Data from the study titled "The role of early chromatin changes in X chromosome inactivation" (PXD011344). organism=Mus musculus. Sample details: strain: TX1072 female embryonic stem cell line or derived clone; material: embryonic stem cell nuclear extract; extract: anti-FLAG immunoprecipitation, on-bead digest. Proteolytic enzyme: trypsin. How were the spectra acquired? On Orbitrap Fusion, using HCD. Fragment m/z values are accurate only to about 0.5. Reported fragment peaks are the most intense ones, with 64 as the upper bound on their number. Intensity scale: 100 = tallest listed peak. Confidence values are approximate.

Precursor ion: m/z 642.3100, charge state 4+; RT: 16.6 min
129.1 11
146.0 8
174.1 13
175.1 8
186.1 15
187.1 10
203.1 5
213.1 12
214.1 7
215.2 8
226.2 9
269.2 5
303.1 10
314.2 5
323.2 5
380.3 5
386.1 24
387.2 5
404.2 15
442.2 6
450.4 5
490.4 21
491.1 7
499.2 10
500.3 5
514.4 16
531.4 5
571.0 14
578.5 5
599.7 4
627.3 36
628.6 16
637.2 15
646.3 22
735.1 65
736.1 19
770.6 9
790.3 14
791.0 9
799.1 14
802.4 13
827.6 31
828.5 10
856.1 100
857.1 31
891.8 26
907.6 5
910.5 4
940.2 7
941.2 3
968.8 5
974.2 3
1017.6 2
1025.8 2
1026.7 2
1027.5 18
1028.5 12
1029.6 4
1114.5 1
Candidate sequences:
1. (ac)-METLNGPAGGGAPDTKPQPAGQHHR	99%
Modified residues: acetylation on the N-terminus
Error: -1.3 ppm
Organism: Mus musculus
Precursor neutral mass: 2565.211 Da
Annotation:
y17^2 856.1
y13^2 735.1
y19^3 627.3
y16^2 827.6
y18^2 891.8
b3-H2O 386.1
y20^3 646.3
y13^3 490.4
y9 1027.5
y9^2 or b11^2 514.4
b3 404.2
y17^3 571.0
y15^2 799.1
y7 802.4
b1 174.1
y9+i 1028.5
b4-H2O 499.2
b2 303.1
y14^2 or b16^2 770.6
a1 146.0
y19^2 940.2
y10^2 578.5
b3-H2O+i 387.2
y21^2 1025.8